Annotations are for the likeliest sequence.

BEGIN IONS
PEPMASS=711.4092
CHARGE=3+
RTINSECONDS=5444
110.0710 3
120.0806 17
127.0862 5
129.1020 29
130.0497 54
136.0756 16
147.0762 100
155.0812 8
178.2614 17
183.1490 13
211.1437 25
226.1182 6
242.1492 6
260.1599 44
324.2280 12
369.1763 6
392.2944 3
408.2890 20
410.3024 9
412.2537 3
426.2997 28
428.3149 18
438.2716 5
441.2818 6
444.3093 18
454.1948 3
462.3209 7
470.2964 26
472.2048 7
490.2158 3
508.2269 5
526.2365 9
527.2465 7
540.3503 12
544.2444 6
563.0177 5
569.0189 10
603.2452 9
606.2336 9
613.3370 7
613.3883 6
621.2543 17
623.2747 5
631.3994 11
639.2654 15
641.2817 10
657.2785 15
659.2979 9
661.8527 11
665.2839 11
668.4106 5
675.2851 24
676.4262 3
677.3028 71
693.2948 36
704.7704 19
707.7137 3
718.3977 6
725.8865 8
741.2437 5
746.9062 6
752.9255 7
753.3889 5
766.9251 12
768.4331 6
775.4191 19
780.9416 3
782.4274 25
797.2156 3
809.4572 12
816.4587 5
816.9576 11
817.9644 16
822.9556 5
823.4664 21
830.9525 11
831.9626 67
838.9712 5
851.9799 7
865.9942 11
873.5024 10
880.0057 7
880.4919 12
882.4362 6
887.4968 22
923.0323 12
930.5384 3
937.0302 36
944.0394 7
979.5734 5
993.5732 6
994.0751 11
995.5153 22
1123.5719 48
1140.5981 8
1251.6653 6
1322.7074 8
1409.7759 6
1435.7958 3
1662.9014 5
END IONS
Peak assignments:
| m/z | ion |
|---|---|
| 127.09 | a2 |
| 130.05 | y1-NH3 |
| 147.08 | y1 |
| 155.08 | b2 |
| 242.15 | y2-H2O |
| 260.16 | y2 |
| 324.23 | int(PLI) |
| 369.18 | b4 |
| 441.28 | int(LQKA) |
| 470.30 | y4 |
| 661.85 | b12 2+ |
| 718.40 | b13 2+ |
| 746.91 | b14 2+ |
| 753.39 | b7 |
| 782.43 | b15 2+ |
| 822.96 | b16-H2O 2+ |
| 831.96 | b16 2+ |
| 880.49 | b17 2+ |
| 882.44 | b8 |
| 937.03 | b18 2+ |
| 993.57 | b19 2+ |
| 994.08 | b19 2+ isotope |
| 995.52 | b9 |
| 1123.57 | b10 |
| 1251.67 | b11 |
| 1322.71 | b12 |
| 1435.80 | b13 |
| 1662.90 | b16 |
Peptide candidates: {"GPVDEVRELQKAIGAVPLIQ": "99%"}
Chemical formula: C95H162N26O29; Precursor mass error: +2.7 ppm; Bonds covered: 15 of 19; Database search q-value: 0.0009; Neutral mass: 2131.206 Da

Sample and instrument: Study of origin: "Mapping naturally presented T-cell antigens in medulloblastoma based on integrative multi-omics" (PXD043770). The origin of the sample is Homo sapiens. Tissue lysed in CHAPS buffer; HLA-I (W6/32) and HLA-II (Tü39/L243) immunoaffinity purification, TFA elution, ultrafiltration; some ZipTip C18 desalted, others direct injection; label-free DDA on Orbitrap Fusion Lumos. Experimental condition: material: brain tumor tissue; clinical group: medulloblastoma; extract: HLA class II immunoprecipitation (Tü39 and L243). There was no protease digestion in this experiment. Instrument used: Orbitrap Fusion Lumos. Fragmentation used: HCD.